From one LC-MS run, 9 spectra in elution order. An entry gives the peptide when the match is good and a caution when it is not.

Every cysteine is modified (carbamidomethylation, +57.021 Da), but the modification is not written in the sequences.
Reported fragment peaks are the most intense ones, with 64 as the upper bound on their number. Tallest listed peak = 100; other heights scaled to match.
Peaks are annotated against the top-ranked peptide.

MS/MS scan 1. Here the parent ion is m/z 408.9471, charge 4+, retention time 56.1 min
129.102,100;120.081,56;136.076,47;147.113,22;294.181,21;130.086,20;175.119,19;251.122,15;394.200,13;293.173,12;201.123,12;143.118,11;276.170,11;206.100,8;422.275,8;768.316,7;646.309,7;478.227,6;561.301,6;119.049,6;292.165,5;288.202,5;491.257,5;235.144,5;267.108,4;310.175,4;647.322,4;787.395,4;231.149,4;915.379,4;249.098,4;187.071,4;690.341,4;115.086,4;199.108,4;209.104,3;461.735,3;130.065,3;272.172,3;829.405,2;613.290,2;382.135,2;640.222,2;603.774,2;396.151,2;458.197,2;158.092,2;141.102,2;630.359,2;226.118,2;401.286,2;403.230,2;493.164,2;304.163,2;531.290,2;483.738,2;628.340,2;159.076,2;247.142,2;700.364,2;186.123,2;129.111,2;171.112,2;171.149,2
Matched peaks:
m/z 147.11: y1 +K
m/z 294.18: y2 +F
m/z 422.28: y3 +K
m/z 293.17: y4²⁺ +Y
m/z 700.36: y5 +D
m/z 829.41: y6 +E
m/z 483.74: y7²⁺ +H
m/z 129.10: y1-H2O
m/z 130.09: y1-NH3
m/z 276.17: y2-H2O
m/z 251.12: a2
m/z 382.14: internal HED
m/z 120.08: Imm-F
m/z 136.08: Imm-Y
Possible identities:
- MFEEKHEDYKFK with an M+2 precursor (confidence 0.99)

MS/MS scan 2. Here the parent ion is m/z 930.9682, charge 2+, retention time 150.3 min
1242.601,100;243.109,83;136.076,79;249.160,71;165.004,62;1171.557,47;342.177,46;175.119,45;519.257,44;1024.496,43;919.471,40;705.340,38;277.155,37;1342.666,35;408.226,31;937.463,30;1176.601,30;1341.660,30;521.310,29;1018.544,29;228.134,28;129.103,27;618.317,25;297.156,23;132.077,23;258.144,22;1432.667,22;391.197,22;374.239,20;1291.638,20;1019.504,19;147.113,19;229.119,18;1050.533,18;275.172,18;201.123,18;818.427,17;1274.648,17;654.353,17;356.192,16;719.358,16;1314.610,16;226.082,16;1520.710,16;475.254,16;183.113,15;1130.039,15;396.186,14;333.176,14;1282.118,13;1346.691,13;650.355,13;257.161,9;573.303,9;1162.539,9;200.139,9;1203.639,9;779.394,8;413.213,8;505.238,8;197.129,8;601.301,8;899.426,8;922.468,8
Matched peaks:
m/z 147.11: y1 +K
m/z 275.17: y2 +Q
m/z 374.24: y3 +V
m/z 521.31: y4 +F
m/z 650.36: y5 +E
m/z 779.39: y6 +E
m/z 937.46: y8 +SA
m/z 1024.50: y9 +S
m/z 1171.56: y10 +F
m/z 1242.60: y11 +A
m/z 1341.66: y12 +V
m/z 277.16: b2 +YI
m/z 391.20: b3 +N
m/z 519.26: b4 +Q
m/z 129.10: y1-H2O
m/z 257.16: y2-H2O
m/z 258.14: y2-NH3
m/z 601.30: b5-NH3
m/z 818.43: b7-H2O
m/z 249.16: a2
m/z 200.14: internal IN-CO
m/z 228.13: internal IN
m/z 243.11: internal NQ
m/z 342.18: internal NQV
m/z 356.19: internal INQ
m/z 413.21: internal NQVA
m/z 136.08: Imm-Y
m/z 1342.67: y12 isotope
Possible identities:
- YINQVAFSSAEEFVQK with an M+1 precursor (confidence 0.99)

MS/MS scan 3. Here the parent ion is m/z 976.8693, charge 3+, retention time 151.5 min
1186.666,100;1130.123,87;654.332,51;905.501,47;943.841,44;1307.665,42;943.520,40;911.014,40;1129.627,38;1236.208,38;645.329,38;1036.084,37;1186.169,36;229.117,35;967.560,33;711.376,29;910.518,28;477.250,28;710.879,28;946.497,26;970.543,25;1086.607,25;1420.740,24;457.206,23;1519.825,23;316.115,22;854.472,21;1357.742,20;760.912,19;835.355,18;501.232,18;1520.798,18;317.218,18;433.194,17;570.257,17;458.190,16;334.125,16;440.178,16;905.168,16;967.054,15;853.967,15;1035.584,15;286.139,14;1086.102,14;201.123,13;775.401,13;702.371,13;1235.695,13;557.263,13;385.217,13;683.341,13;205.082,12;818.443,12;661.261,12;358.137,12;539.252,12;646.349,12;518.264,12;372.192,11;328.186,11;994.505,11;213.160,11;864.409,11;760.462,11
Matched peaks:
m/z 760.46: y6
m/z 818.44: y13²⁺
m/z 853.97: y14²⁺ +A
m/z 910.52: y15²⁺ +I
m/z 967.05: y16²⁺ +I
m/z 1035.58: y17²⁺ +H
m/z 1086.10: y18²⁺ +T
m/z 1129.63: y19²⁺ +S
m/z 1186.17: y20²⁺ +L
m/z 1235.70: y21²⁺ +V
m/z 905.17: y24³⁺ +GGE
m/z 458.19: b5
m/z 557.26: b6 +V
m/z 440.18: b5-H2O
m/z 539.25: b6-H2O
m/z 970.54: parent-H2O³⁺
m/z 854.47: y14²⁺ isotope
m/z 905.50: y24³⁺ isotope
m/z 911.01: y15²⁺ isotope
m/z 967.56: y16²⁺ isotope
m/z 1036.08: y17²⁺ isotope
m/z 1086.61: y18²⁺ isotope
m/z 1130.12: y19²⁺ isotope
m/z 1186.67: y20²⁺ isotope
Possible identities:
- VN(deam)GGEVLSTHIIARPHENLEYVLPIR with an M+1 precursor (confidence 0.50)
- VNGGEVLSTHIIARPHENLEYVLPIR with an M+2 precursor (confidence 0.35)
The 1 Da shift has two readings: isotope or deamidation.

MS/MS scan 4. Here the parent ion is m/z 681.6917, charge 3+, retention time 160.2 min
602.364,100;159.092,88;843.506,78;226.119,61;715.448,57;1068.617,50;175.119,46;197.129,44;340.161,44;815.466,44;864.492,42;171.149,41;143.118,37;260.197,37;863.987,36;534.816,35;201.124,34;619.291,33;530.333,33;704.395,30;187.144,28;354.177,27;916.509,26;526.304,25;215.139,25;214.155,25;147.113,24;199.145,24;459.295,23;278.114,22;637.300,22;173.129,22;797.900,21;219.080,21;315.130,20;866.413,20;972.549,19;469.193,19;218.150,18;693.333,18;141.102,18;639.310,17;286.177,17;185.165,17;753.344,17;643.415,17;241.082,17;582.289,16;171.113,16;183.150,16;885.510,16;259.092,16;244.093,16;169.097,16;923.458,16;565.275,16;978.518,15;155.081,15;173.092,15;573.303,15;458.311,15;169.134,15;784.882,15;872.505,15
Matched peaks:
m/z 147.11: y1 +K
m/z 218.15: y2 +A
m/z 459.30: y5 +GAI
m/z 530.33: y6 +A
m/z 643.42: y7 +I
m/z 815.47: y9 +GD
m/z 916.51: y10 +T
m/z 199.15: b2 +VV
m/z 201.12: y2-NH3
m/z 923.46: b10-NH3
m/z 171.15: a2
m/z 315.13: internal ADQ
m/z 159.09: Imm-W
Possible identities:
- VVADQVGSPSWTGDIAGAIAK with an M+1 precursor (confidence 0.90)

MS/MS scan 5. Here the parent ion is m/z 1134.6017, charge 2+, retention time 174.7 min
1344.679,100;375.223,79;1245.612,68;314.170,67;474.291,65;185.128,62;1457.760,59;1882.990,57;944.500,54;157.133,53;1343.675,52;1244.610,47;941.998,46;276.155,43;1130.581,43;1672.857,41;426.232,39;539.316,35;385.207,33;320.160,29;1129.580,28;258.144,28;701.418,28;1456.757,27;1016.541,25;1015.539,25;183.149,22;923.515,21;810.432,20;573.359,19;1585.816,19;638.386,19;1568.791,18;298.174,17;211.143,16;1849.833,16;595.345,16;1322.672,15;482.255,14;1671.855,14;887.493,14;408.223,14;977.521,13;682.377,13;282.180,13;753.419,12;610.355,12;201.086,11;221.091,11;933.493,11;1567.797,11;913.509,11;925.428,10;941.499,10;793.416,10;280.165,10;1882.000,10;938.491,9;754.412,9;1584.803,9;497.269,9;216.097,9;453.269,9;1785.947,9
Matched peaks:
m/z 276.16: y2 +EK
m/z 375.22: y3 +V
m/z 474.29: y4 +V
m/z 573.36: y5 +V
m/z 701.42: y7 +GA
m/z 944.50: y10 +GGE
m/z 1015.54: y11 +A
m/z 1129.58: y12 +N
m/z 1244.61: y13 +D
m/z 1343.68: y14 +V
m/z 1456.76: y15 +I
m/z 1584.80: y16 +Q
m/z 1671.86: y17 +S
m/z 1882.00: y19 +PL
m/z 941.50: y19²⁺
m/z 185.13: b2 +AL
m/z 314.17: b3 +E
m/z 385.21: b4 +A
m/z 482.26: b5 +P
m/z 595.35: b6 +L
m/z 682.38: b7 +S
m/z 810.43: b8 +Q
m/z 923.52: b9 +I
m/z 258.14: y2-H2O
m/z 1567.80: y16-NH3
m/z 793.42: b8-NH3
m/z 157.13: a2
m/z 183.15: internal PL-CO
m/z 201.09: internal EA
m/z 211.14: internal PL
m/z 216.10: internal SQ
m/z 280.17: internal PLS-H2O
m/z 282.18: internal APL
m/z 298.17: internal PLS
m/z 426.23: internal PLSQ
m/z 539.32: internal PLSQI
m/z 638.39: internal PLSQIV
m/z 942.00: y19²⁺ isotope
m/z 1016.54: y11 isotope
m/z 1130.58: y12 isotope
m/z 1245.61: y13 isotope
m/z 1344.68: y14 isotope
m/z 1457.76: y15 isotope
m/z 1568.79: y16-NH3 isotope
m/z 1585.82: y16 isotope
m/z 1672.86: y17 isotope
m/z 1882.99: y19 isotope
Possible identities:
- ALEAPLSQIVDNAGGEGAVVVEK with an M+2 precursor (confidence 0.99)

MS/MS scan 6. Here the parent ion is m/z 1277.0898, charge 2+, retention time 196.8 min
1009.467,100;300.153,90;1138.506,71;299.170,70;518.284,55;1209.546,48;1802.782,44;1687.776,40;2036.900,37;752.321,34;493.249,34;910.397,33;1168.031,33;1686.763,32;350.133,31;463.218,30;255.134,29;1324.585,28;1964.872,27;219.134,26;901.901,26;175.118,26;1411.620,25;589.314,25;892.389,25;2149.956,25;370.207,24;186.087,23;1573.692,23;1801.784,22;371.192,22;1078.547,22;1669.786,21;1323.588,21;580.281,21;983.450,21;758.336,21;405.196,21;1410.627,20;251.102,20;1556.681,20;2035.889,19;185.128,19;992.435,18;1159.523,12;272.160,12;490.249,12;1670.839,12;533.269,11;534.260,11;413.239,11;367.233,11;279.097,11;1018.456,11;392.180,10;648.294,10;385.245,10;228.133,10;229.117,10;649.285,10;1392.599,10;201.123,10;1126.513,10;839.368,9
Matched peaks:
m/z 219.13: y2 +LS
m/z 405.20: y4 +N(deam)A
m/z 518.28: y5 +I
m/z 589.31: y6 +A
m/z 186.09: b2 +AN
m/z 493.25: b5 +HGL
m/z 580.28: b6 +S
m/z 752.32: b8 +GD
m/z 839.37: b9 +S
m/z 910.40: b10 +A
m/z 1009.47: b11 +V
m/z 1138.51: b12 +E
m/z 1209.55: b13 +A
m/z 1323.59: b14 +N
m/z 1410.63: b15 +S
m/z 1573.69: b16 +Y
m/z 1686.76: b17 +L
m/z 1801.78: b18 +D
m/z 1964.87: b19 +Y
m/z 2035.89: b20 +A
m/z 1018.46: b20²⁺
m/z 1168.03: b23²⁺ +IN(deam)A
m/z 201.12: y2-H2O
m/z 272.16: y3-H2O
m/z 1126.51: y10-NH3
m/z 892.39: b10-H2O
m/z 992.44: b11-NH3
m/z 1392.60: b15-H2O
m/z 1159.52: b23-NH3²⁺
m/z 185.13: internal AI
m/z 229.12: internal VE
m/z 251.10: internal SY
m/z 279.10: internal DY
m/z 300.15: internal AVE
m/z 350.13: internal DYA
m/z 371.19: internal AVEA
m/z 392.18: internal YLD
m/z 413.24: internal IN(deam)AL
m/z 463.22: internal LDYA
m/z 1324.59: b14 isotope
m/z 1411.62: b15 isotope
m/z 1687.78: b17 isotope
m/z 1802.78: b18 isotope
m/z 2036.90: b20 isotope
Possible identities:
- ANHGLSGDSAVEANSYLDYAIN(deam)ALS (confidence 0.98)

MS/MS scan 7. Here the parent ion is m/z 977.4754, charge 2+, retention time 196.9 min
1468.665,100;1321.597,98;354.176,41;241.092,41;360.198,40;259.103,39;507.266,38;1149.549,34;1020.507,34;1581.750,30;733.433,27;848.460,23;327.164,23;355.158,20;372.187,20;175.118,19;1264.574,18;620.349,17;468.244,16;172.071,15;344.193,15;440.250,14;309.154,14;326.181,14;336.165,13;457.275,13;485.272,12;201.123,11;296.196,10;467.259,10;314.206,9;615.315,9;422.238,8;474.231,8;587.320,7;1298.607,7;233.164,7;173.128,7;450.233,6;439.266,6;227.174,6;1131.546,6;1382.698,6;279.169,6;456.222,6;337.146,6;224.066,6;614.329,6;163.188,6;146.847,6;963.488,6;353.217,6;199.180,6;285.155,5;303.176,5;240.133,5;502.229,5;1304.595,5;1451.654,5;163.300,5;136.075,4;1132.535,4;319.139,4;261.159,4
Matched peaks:
m/z 175.12: y1 +R
m/z 303.18: y2 +Q
m/z 360.20: y3 +G
m/z 507.27: y4 +F
m/z 620.35: y5 +L
m/z 733.43: y6 +L
m/z 848.46: y7 +D
m/z 963.49: y8 +N(deam)
m/z 1020.51: y9 +G
m/z 1149.55: y10 +E
m/z 1264.57: y11 +D
m/z 1321.60: y12 +G
m/z 1468.67: y13 +F
m/z 1581.75: y14 +L
m/z 172.07: b2 +GN
m/z 259.10: b3 +S
m/z 372.19: b4 +L
m/z 485.27: b5 +L
m/z 1131.55: y10-H2O
m/z 241.09: b3-H2O
m/z 354.18: b4-H2O
m/z 355.16: b4-NH3
m/z 467.26: b5-H2O
m/z 468.24: b5-NH3
m/z 614.33: b6-H2O
m/z 615.32: b6-NH3
m/z 344.19: a4
m/z 457.28: a5
m/z 173.13: internal SL-CO
m/z 199.18: internal LL-CO
m/z 201.12: internal SL
m/z 227.17: internal LL
m/z 233.16: internal LF-CO
m/z 261.16: internal LF
m/z 296.20: internal SLL-H2O
m/z 314.21: internal SLL
Possible identities:
- GNSLLFGDEGN(deam)DLLFGQR with an M+1 precursor (confidence 0.90)

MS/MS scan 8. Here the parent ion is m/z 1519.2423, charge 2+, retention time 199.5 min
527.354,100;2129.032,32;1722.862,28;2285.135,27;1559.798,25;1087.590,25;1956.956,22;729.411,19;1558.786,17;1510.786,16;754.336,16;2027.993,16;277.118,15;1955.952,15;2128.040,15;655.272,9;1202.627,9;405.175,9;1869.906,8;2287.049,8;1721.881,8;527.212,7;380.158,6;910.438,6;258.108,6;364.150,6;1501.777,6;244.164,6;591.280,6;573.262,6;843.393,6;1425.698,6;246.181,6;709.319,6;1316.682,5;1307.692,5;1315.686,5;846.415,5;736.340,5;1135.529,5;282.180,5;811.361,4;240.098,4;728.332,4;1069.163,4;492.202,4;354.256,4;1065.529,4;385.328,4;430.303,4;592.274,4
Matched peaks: -
Possible identities: no reliable match

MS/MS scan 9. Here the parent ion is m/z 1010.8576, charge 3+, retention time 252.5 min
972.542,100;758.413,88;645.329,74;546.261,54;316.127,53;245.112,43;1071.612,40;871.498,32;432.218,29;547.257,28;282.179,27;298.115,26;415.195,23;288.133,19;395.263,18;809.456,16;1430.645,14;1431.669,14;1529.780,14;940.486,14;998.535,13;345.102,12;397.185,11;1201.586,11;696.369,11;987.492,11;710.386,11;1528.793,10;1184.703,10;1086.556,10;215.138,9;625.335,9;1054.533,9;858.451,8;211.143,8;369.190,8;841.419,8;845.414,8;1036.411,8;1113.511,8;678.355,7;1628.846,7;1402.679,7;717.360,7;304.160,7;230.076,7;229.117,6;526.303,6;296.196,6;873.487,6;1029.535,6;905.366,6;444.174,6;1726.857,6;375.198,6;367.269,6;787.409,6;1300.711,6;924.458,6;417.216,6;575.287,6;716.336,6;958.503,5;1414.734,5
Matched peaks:
m/z 304.16: y2 +ER
m/z 375.20: y3 +A
m/z 432.22: y4 +G
m/z 546.26: y5 +N
m/z 645.33: y6 +V
m/z 758.41: y7 +L
m/z 871.50: y8 +I
m/z 972.54: y9 +T
m/z 1071.61: y10 +V
m/z 1184.70: y11 +L
m/z 1528.79: y14 +DND
m/z 316.13: b2 +EW
m/z 415.20: b3 +V
m/z 625.34: b5 +PI
m/z 696.37: b6 +A
m/z 809.46: b7 +L
m/z 940.49: b8 +M
m/z 1054.53: b10 +GG
m/z 298.12: b2-H2O
m/z 397.19: b3-H2O
m/z 678.36: b6-H2O
m/z 288.13: a2
m/z 211.14: internal PI
m/z 215.14: internal TI
m/z 229.12: internal EV
m/z 230.08: internal DN
m/z 282.18: internal PIA
m/z 345.10: internal DND
m/z 395.26: internal PIAL
m/z 444.17: internal VDND
m/z 526.30: internal PIALM
Possible identities:
- EWVPIALMGGFAEVDNDLVTILVNGAER with an M+2 precursor (confidence 0.55)
- EWVPIALMGGFAEVDN(deam)DLVTILVNGAER with an M+1 precursor (confidence 0.45)
The 1 Da shift has two readings: isotope or deamidation.

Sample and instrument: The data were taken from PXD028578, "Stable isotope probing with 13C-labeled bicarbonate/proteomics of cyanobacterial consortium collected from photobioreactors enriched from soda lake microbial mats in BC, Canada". Experimental condition: organism: cyanobacterial consortium (Candidatus Phormidium alkaliphilum with heterotrophic bacteria); material: cell pellet; treatment: 13C-bicarbonate (2% 13C); setting: stirred photobioreactor, 16:8 h light:dark. Digested with trypsin. The mass spectrometer used was Q Exactive, with HCD as the fragmentation method.